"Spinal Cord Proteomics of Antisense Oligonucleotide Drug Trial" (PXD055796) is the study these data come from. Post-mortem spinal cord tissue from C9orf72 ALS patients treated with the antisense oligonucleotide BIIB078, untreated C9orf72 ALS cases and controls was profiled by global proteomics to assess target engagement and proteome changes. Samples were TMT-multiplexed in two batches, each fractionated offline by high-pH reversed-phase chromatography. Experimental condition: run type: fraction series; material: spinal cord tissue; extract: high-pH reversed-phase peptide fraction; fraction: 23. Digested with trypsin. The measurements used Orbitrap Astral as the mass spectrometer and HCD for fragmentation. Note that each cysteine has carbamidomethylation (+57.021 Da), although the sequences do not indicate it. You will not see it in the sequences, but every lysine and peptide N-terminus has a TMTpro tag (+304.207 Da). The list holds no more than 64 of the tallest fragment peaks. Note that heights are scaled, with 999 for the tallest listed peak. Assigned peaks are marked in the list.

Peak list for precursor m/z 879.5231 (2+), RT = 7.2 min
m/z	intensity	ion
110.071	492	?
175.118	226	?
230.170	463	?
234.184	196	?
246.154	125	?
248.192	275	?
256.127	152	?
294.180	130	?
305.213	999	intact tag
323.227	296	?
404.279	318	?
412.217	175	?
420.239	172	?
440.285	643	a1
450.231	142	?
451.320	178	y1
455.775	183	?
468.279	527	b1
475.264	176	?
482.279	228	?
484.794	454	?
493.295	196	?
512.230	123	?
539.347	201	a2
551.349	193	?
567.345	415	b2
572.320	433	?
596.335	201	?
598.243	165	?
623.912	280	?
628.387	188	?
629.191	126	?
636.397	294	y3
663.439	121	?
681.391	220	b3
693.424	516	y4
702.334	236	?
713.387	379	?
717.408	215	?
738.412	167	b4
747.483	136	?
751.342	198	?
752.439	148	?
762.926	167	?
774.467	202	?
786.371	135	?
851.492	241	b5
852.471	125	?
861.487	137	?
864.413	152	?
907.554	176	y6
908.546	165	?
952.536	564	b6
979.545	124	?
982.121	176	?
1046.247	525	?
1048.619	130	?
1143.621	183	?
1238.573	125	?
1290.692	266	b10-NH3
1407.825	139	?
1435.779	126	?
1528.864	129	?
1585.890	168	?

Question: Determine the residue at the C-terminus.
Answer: That is lysine (K).

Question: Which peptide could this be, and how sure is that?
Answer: YVNGLTLGGQK
Match probability: 99%

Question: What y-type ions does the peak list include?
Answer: y1, y3, y4 and y6.

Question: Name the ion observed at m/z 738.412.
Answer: mz=738.412; ion=b4; description=the first 4 residues (YVNG), charge 1+